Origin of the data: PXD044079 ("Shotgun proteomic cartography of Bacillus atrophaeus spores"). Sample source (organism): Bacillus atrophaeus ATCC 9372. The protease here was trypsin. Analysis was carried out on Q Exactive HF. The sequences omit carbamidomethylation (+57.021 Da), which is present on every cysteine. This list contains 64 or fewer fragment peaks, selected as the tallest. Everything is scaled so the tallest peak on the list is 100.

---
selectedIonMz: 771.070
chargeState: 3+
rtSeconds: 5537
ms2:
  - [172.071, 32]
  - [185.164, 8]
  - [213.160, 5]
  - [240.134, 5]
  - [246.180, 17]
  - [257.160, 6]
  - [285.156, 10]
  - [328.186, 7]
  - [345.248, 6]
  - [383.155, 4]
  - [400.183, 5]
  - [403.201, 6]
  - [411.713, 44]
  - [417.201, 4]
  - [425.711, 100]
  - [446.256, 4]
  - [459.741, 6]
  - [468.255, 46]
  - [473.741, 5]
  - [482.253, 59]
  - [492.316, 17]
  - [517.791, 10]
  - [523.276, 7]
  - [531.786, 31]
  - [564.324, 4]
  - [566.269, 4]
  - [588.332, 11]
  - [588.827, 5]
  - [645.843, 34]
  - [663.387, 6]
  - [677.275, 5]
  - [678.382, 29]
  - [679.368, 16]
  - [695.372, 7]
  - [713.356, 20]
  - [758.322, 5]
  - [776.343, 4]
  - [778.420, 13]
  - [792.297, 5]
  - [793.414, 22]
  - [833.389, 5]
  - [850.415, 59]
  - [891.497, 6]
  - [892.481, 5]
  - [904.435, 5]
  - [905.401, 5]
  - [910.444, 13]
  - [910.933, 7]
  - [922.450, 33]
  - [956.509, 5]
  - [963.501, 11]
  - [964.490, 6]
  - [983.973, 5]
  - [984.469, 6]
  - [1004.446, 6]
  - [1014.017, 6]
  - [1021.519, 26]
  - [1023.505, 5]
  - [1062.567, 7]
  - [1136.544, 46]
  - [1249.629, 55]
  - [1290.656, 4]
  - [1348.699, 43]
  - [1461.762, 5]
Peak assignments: 246.180 = y2 +VK, 345.248 = y3 +V, 492.316 = y4 +F, 678.382 = y6 +GE, 793.414 = y7 +D, 922.450 = y8 +E, 1021.519 = y9 +V, 1136.544 = y10 +D, 1249.629 = y11 +L, 1348.699 = y12 +V, 956.509 = y17++, 1014.017 = y18++ +D, 172.071 = b2 +GN, 285.156 = b3 +I, 400.183 = b4 +D, 713.356 = b7 +KGQ, 850.415 = b8 +H, 425.711 = b8++, 963.501 = b9 +I, 482.253 = b9++, 1062.567 = b10 +V, 531.786 = b10++, 588.332 = b11++ +L, 645.843 = b12++ +D, 695.372 = b13++ +V, 910.444 = b17++, 983.973 = b18++ +F, 904.435 = y8-H2O, 383.155 = b4-NH3, 833.389 = b8-NH3, 417.201 = b8-NH3++, 473.741 = b9-NH3++, 523.276 = b10-NH3++, 257.160 = a3, 185.164 = int IV-CO, 213.160 = int IV, 328.186 = int VLD, 984.469 = b18++ M+1
Leading candidate: GNIDKGQHIVLDVEDGEFVVK, 99%
Calculated mass: 2310.1856 Da
Matched intensity: 76%
Bonds covered: 15 of 20
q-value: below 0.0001
From protein: ClpC (BATR1942_19040, A0ABN3ZFB9)
Position in protein: 784-804
Protein's organism: Bacillus atrophaeus
Neutral mass: 2310.188 Da
Order taken from the database: G1-N2, K5-Q7, G16-E17, V20-K21